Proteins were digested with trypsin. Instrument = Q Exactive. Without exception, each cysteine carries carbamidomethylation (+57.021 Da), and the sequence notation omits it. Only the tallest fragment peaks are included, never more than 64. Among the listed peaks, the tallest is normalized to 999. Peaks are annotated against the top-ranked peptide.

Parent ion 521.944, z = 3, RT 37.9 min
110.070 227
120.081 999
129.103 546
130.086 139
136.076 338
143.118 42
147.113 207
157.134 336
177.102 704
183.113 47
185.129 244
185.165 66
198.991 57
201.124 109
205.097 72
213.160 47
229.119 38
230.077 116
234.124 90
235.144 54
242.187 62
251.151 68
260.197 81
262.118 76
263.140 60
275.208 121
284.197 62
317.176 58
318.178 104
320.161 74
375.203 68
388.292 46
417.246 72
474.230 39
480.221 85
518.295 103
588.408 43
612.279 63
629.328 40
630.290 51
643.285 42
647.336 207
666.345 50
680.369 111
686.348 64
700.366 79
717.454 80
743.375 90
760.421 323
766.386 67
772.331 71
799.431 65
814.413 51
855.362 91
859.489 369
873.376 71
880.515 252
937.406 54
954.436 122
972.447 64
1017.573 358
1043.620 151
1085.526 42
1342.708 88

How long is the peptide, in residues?
13 amino acid residues.

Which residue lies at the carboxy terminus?
Lysine, written K.

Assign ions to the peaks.
110.070 is imm H, 120.081 is imm F, 129.103 is y1-18, 130.086 is y1-17, 136.076 is imm Y, 147.113 is y1, 177.102 is a2, 183.113 is internal-TV-18, 185.165 is internal-VI-28, 201.124 is internal-TV, 205.097 is b2, 213.160 is internal-VI, 229.119 is internal-DI, 230.077 is internal-ND, 234.124 is internal-FN-28, 242.187 is internal-IK, 251.151 is internal-IH, 262.118 is internal-FN, 275.208 is y2, 388.292 is y3, 480.221 is internal-NDIH, 588.408 is y5, 680.369 is y11^2+, 717.454 is y6, 880.515 is y7, 1017.573 is y8, 1342.708 is y11-17

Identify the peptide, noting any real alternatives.
GFNDIHYETVIKK
Est. probability: 0.99
Likely also present: AIVLETVGNK (2+), giving 185.129 is b2, 284.197 is b3, 318.178 is y3, 417.246 is y4, 518.295 is y5, 647.336 is y6, 760.421 is y7, 859.489 is y8